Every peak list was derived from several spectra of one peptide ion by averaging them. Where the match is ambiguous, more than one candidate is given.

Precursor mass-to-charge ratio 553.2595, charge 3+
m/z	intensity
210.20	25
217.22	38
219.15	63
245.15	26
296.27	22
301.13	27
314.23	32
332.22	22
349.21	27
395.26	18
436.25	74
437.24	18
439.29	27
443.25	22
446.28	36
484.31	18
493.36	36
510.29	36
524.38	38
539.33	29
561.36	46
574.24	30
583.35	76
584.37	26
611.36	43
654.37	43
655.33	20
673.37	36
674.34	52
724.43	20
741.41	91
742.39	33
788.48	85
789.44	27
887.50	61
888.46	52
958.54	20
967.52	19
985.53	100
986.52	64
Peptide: AADGQMVPFSAFSSSR 99%
PTMs: none
Elemental formula: C71H108N20O24S
Theoretical neutral mass: 1656.7566 Da
Matched intensity: 47%
From protein: Multidrug efflux pump subunit AcrB (acrB, P31224)
Position in protein: 793-808
Organism: Escherichia coli
What each peak is: y2-NH3 (245.15) | y3-NH3 (332.22) | y3 (349.21) | y4 (436.25) | y4 iso1 (437.24) | b5 (443.25) | y9-H2O 2+ (484.31) | y9 2+ (493.36) | b6 (574.24) | y5 (583.35) | y5 iso1 (584.37) | y6 (654.37) | b7 (673.37) | y7-NH3 (724.43) | y7 (741.41) | y9-H2O (967.52) | y9 (985.53) | y9 iso1 (986.52)

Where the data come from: Taxonomy: Escherichia coli. How were the ions fragmented? By HCD. Fragment m/z values are accurate only to about 0.5.